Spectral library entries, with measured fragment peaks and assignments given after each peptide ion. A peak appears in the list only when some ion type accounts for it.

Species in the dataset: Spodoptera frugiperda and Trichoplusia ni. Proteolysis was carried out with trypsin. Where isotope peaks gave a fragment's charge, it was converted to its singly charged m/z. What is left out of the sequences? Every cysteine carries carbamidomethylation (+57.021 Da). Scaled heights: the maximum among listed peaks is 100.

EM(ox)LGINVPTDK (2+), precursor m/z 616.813
<129.102, 29> [y1-H2O] <130.086, 11> [y1-NH3] <147.113, 20> [y1] <213.087, 20> [b2-CH4SO] <259.074, 58> [b2-H2O] <262.139, 24> [y2] <277.085, 19> [b2] <285.156, 15> [internal-GIN]
<314.134, 17> [internal-PTD] <326.170, 8> [b3-CH4SO] <363.187, 11> [y3] <372.161, 26> [b3-H2O] <384.225, 5> [internal-GINV] <398.241, 5> [internal-LGIN] <429.180, 21> [b4-H2O] <442.229, 19> [y4-H2O]
<460.240, 100> [y4] <559.307, 10> [y5] <656.325, 5> [y6-NH3] <673.351, 13> [y6] <843.454, 17> [y8] <956.539, 8> [y9] <1086.515, 10> [b10]
Posterior probability: 99%